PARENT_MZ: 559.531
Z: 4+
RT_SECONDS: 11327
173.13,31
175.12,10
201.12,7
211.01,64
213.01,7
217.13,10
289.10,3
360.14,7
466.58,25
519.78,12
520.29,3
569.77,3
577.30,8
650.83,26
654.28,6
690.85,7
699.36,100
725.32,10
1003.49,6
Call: C[Carbamidomethyl]QAFFALPFDHLDREQLK
Match probability: 0.90
Elemental formula: C102H151N27O28S | Explained intensity: 59% | Cleavages seen: 8 of 17 | From protein: Arsenate reductase (PP_2716, Q88JD3) | Position in protein: 130-147 | Organism: Pseudomonas putida
Marked peaks:
b2 289.10
b3 360.14
y11³⁺ 466.58
y8²⁺ 519.78
y9²⁺ 577.30
y10²⁺ 650.83
b5 654.28
y11-NH3²⁺ 690.85
y11²⁺ 699.36
b6 725.32

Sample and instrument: The origin of the sample is Pseudomonas putida KT2440. The sample: strain: PaW85 (KT2440 isogenic); material: whole cells; genotype: truA deletion; medium: M9 glucose + casamino acids; time: mid-log phase. Digested with trypsin. Mass spectrometer used: LTQ Orbitrap XL.